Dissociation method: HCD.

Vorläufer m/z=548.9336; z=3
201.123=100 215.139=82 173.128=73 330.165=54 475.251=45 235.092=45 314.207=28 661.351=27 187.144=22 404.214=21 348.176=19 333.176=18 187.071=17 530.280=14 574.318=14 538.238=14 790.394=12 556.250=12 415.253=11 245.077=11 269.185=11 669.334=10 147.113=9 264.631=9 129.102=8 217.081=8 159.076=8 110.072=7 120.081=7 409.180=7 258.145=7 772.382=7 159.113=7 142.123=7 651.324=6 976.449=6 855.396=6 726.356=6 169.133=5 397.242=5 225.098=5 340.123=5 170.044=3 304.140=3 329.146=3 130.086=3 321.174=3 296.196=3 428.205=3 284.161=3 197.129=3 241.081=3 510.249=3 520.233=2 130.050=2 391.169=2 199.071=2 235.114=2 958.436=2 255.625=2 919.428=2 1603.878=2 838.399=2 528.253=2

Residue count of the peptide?
16 residues.

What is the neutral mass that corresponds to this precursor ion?
The expression (m/z − 1.00728) × 3 evaluates to 1643.779 Da.

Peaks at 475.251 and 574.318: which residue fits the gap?
Spacing 99.067 -> valine (V), residue mass 99.068.

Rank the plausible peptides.
PSHSFIGEESVAAGEK
Estimated confidence: 0.99

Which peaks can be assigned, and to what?
  475.251 y5
  661.351 y7
  404.214 y4
  333.176 y3
  574.318 y6
  538.238 b5-H2O
  790.394 y8
  556.250 b5
  669.334 b6
  147.113 y1
  129.102 y1-H2O
  110.072 imm(H)
  120.081 imm(F)
  409.180 b4
  258.145 y2-H2O
  772.382 y8-H2O
  651.324 b6-H2O
  976.449 y10
  855.396 b8
  726.356 b7
  304.140 b3-H2O
  329.146 int. AAGE
  130.086 y1-NH3
  428.205 b8(2+)
  391.169 b4-H2O
  919.428 y9
  528.253 a5

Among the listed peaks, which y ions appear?
y1, y3, y4, y5, y6, y7, y8, y9 and y10.

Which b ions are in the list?
b4, b5, b6, b7 and b8.

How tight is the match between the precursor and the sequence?
The theoretical m/z is 548.9336, which gives an error of -0.1 ppm.